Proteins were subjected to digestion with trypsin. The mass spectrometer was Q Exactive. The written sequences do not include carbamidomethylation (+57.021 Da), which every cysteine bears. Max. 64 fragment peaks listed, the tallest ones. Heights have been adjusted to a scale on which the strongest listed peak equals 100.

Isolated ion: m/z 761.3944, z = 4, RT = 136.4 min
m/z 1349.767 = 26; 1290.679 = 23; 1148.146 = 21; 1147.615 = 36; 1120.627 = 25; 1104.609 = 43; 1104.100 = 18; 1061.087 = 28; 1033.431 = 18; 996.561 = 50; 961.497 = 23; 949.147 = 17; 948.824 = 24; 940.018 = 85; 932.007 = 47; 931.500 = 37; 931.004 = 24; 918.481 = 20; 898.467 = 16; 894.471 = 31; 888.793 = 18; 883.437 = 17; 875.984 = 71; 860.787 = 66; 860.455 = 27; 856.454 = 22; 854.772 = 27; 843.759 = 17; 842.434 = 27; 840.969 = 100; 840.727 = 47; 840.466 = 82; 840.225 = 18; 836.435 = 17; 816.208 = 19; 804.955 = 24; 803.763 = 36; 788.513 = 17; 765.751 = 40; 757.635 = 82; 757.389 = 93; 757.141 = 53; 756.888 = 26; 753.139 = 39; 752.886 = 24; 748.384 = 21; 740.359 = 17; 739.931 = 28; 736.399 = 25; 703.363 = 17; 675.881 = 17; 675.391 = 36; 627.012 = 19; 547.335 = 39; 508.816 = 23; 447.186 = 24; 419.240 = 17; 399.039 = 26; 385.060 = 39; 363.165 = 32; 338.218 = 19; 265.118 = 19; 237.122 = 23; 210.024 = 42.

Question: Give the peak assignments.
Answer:
419.24: y3 +FPR
547.34: y4 +K
338.22: y5^2 +K
788.51: y6 +I
508.82: y8^2 +EV
1349.77: y11 +GFE
675.39: y11^2
804.96: y13^2 +MK
840.47: y14^2 +A
875.98: y15^2 +A
940.02: y16^2 +Q
627.01: y16^3
996.56: y17^2 +I
1104.10: y19^2 +SQ
736.40: y19^3
1147.62: y20^2 +S
860.46: y23^3 +GNN
363.17: b3 +QAY
931.00: y16-H2O^2
931.50: y16-NH3^2
447.19: b4-NH3
1033.43: b10-H2O
756.89: prec-H2O^4
757.14: prec-NH3^4
757.39: prec-NH3^4 M+1
757.64: prec-NH3^4 M+2
840.97: y14^2 M+1
860.79: y23^3 M+1
932.01: y16-NH3^2 M+1
1104.61: y19^2 M+1

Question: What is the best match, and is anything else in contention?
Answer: QAYTGNNSSQIQAAMKGFEEVIKKFPR
Probability correct: 0.99
Could also be: none

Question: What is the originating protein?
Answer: Mitochondrial import receptor subunit TOM70 (TOMM70, O94826, Homo sapiens), residues 448 to 474.

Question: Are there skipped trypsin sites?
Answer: n = 3; after K16, K23 and K24.

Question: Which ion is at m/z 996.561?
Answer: m/z 996.561: y17^2, the last 17 residues (IQAAMKGFEEVIKKFPR), charge 2+.